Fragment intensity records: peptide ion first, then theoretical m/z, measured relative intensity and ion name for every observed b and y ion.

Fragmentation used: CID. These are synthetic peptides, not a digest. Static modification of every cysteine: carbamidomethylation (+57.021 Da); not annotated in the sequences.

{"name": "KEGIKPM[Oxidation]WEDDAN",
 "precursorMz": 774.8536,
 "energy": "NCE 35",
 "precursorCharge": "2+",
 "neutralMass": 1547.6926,
 "mz": [258.145, 315.166, 319.125, 327.203, 428.250, 434.152, 493.760, 556.345, 558.281, 561.232, 563.194, 615.795, 646.285, 653.398, 673.308, 708.827, 710.806, 749.274, 800.433, 896.309, 986.513, 993.362, 1115.555, 1121.457, 1230.582, 1234.541, 1291.562, 1345.609, 1416.646, 1420.605],
 "intensity": [13, 1, 2, 1, 30, 3, 1, 83, 9, 3, 4, 45, 2, 4, 94, 100, 8, 12, 9, 2, 10, 67, 12, 15, 9, 1, 12, 3, 1, 7],
 "annotation": ["b2", "b3", "y3", "b6 2+", "b4", "y4", "b8 2+", "b5", "b9 2+", "y9 2+", "y5", "b10 2+", "y11 2+", "b6", "b11 2+", "b12 2+", "y12 2+", "y6", "b7", "y7", "b8", "y8", "b9", "y9", "b10", "y10", "y11", "b11", "b12", "y12"]}

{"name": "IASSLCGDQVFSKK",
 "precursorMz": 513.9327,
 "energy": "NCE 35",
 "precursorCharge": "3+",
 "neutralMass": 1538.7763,
 "mz": [147.113, 181.624, 185.128, 255.158, 272.160, 275.208, 304.692, 359.193, 362.240, 368.721, 426.235, 454.745, 472.277, 509.308, 534.761, 591.303, 608.377, 632.307, 634.819, 678.335, 689.329, 697.343, 713.853, 736.435, 804.356, 851.462, 908.484, 932.414, 1031.483, 1068.514],
 "intensity": [1, 1, 6, 1, 1, 1, 1, 1, 1, 1, 1, 1, 1, 1, 2, 2, 1, 1, 4, 100, 1, 1, 29, 1, 1, 1, 1, 1, 1, 1],
 "annotation": ["y1", "y3 2+", "b2", "y4 2+", "b3", "y2", "y5 2+", "b4", "y3", "y6 2+", "y7 2+", "y8 2+", "b5", "y4", "y9 2+", "y10 2+", "y5", "b6", "y11 2+", "y12 2+", "b7", "b13 2+", "y13 2+", "y6", "b8", "y7", "y8", "b9", "b10", "y9"]}

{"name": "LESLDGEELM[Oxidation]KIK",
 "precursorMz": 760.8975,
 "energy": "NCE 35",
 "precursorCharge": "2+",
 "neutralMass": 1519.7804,
 "mz": [243.134, 260.197, 330.166, 388.292, 389.231, 443.250, 482.263, 535.327, 539.776, 558.277, 596.318, 615.298, 631.303, 639.834, 648.411, 704.355, 744.341, 777.454, 873.384, 906.496, 963.518, 986.468, 1078.545, 1133.503, 1191.629, 1261.598, 1278.661, 1374.682, 1407.704],
 "intensity": [12, 9, 8, 5, 4, 2, 10, 14, 9, 30, 12, 11, 17, 100, 24, 19, 17, 21, 9, 9, 100, 5, 36, 11, 6, 13, 16, 28, 1],
 "annotation": ["b2", "y2", "b3", "y3", "y6 2+", "b4", "y8 2+", "y4", "y9 2+", "b5", "y10 2+", "b6", "b11 2+", "y11 2+", "y5", "y12 2+", "b7", "y6", "b8", "y7", "y8", "b9", "y9", "b10", "y10", "b11", "y11", "b12", "y12"]}

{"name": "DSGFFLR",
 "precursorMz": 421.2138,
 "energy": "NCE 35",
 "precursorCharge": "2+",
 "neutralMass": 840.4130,
 "mz": [175.119, 203.066, 260.088, 288.203, 291.674, 320.184, 363.700, 407.156, 435.271, 554.225, 582.340, 639.361, 667.309, 726.393],
 "intensity": [28, 28, 6, 18, 9, 3, 6, 32, 100, 6, 26, 75, 6, 1],
 "annotation": ["y1", "b2", "b3", "y2", "y4 2+", "y5 2+", "y6 2+", "b4", "y3", "b5", "y4", "y5", "b6", "y6"]}

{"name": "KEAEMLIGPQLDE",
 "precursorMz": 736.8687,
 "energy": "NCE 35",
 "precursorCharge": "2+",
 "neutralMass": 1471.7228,
 "mz": [258.145, 263.087, 329.182, 351.678, 376.171, 408.220, 436.731, 458.225, 485.257, 504.230, 549.287, 589.265, 601.283, 658.304, 663.342, 702.349, 771.388, 815.433, 872.455, 884.472, 969.507, 1015.513, 1097.566, 1144.555, 1210.650, 1215.593, 1325.677, 1344.635],
 "intensity": [1, 2, 1, 1, 2, 1, 1, 3, 1, 1, 2, 10, 12, 100, 10, 20, 19, 99, 12, 12, 1, 4, 8, 1, 7, 1, 1, 1],
 "annotation": ["b2", "y2", "b3", "b6 2+", "y3", "b7 2+", "b8 2+", "b4", "b9 2+", "y4", "b10 2+", "b5", "y5", "y6", "b12 2+", "b6", "y7", "b7", "b8", "y8", "b9", "y9", "b10", "y10", "b11", "y11", "b12", "y12"]}

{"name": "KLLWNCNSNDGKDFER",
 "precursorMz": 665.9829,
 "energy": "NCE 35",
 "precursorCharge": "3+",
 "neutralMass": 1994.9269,
 "mz": [226.119, 242.186, 271.178, 304.162, 328.200, 347.680, 355.270, 376.190, 408.215, 451.230, 465.237, 490.725, 534.241, 541.350, 566.257, 591.263, 623.288, 651.798, 655.393, 671.278, 694.352, 728.299, 751.373, 773.359, 815.423, 821.339, 846.894, 866.400, 877.881, 911.415, 929.466, 934.423, 980.443, 1016.498, 1067.475, 1130.541, 1181.518, 1245.568, 1302.590, 1341.549, 1430.685, 1455.592, 1692.780],
 "intensity": [1, 3, 1, 3, 3, 2, 6, 17, 3, 20, 2, 4, 7, 8, 29, 10, 13, 19, 15, 5, 5, 34, 16, 23, 5, 56, 6, 9, 100, 10, 4, 81, 6, 3, 3, 2, 2, 6, 2, 1, 1, 1, 1],
 "annotation": ["y3 2+", "b2", "b4 2+", "y2", "b5 2+", "y5 2+", "b3", "y6 2+", "b6 2+", "y3", "b7 2+", "y8 2+", "y9 2+", "b4", "y4", "y10 2+", "b10 2+", "b11 2+", "b5", "y11 2+", "y5", "y12 2+", "y6", "b13 2+", "b6", "y13 2+", "b14 2+", "y7", "y14 2+", "b15 2+", "b7", "y15 2+", "y8", "b8", "y9", "b9", "y10", "b10", "b11", "y11", "b12", "y12", "b14"]}

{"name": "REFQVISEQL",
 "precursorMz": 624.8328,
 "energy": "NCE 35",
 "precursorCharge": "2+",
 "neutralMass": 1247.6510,
 "mz": [260.160, 286.151, 330.677, 387.219, 389.203, 430.735, 433.219, 476.235, 495.256, 559.285, 561.278, 589.319, 660.346, 688.388, 773.430, 816.446, 860.462, 963.515, 989.505, 1117.564],
 "intensity": [14, 1, 1, 3, 3, 2, 2, 38, 7, 34, 8, 22, 33, 5, 100, 1, 16, 1, 21, 3],
 "annotation": ["y2", "b2", "b5 2+", "b6 2+", "y3", "b7 2+", "b3", "y4", "b8 2+", "b9 2+", "b4", "y5", "b5", "y6", "b6", "y7", "b7", "y8", "b8", "b9"]}

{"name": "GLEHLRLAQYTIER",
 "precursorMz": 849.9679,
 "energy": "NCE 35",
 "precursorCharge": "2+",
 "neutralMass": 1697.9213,
 "mz": [300.155, 304.162, 410.245, 417.246, 437.214, 445.764, 497.272, 509.793, 518.293, 550.298, 575.322, 591.325, 631.864, 641.849, 681.357, 698.391, 700.394, 706.399, 762.912, 764.915, 809.415, 819.484, 821.457, 880.452, 890.521, 993.536, 1018.579, 1149.637, 1181.643, 1262.722, 1282.690, 1395.774, 1399.781, 1524.817, 1528.823],
 "intensity": [1, 2, 1, 3, 7, 1, 1, 7, 5, 12, 2, 7, 6, 11, 10, 3, 100, 12, 6, 5, 13, 11, 6, 25, 9, 37, 14, 1, 9, 1, 5, 7, 1, 36, 1],
 "annotation": ["b3", "y2", "b7 2+", "y3", "b4", "b8 2+", "y8 2+", "b9 2+", "y4", "b5", "y9 2+", "b10 2+", "y10 2+", "b11 2+", "y5", "b12 2+", "y11 2+", "b6", "b13 2+", "y12 2+", "y6", "b7", "y13 2+", "y7", "b8", "y8", "b9", "y9", "b10", "y10", "b11", "b12", "y11", "b13", "y12"]}